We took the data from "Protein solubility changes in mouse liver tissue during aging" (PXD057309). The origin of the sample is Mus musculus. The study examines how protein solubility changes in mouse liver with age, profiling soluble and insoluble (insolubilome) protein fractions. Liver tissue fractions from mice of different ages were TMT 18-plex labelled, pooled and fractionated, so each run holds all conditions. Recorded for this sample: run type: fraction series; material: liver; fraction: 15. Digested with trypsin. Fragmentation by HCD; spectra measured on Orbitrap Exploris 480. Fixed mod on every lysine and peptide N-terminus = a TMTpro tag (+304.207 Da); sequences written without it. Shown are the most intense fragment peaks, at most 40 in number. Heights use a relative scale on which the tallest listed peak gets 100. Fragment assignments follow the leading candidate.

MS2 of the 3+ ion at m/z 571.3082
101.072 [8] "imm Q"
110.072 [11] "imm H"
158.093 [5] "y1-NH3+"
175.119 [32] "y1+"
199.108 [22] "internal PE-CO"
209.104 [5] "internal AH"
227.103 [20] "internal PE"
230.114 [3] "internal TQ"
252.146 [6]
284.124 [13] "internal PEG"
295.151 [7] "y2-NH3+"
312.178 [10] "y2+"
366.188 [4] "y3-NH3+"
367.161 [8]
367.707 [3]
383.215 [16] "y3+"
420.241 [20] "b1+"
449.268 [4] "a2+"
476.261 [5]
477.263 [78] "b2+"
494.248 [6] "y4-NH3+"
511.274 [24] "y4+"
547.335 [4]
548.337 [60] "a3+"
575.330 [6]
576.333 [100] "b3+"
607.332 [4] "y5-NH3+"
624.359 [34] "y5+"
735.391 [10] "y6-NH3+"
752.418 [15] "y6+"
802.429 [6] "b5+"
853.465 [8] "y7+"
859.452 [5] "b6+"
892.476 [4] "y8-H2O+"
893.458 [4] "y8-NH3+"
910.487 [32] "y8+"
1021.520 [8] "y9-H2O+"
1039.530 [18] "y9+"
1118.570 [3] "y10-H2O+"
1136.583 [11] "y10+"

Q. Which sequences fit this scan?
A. DGVPEGTQLQAHR
Confidence in the match: 99%
Next best: none

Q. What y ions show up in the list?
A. y1, y2, y3, y4, y5, y6, y7, y8, y9 and y10.

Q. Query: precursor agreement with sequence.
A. theoretical_mz=571.3064; error=+3.1 ppm.

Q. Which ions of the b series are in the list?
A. b1, b2, b3, b5 and b6.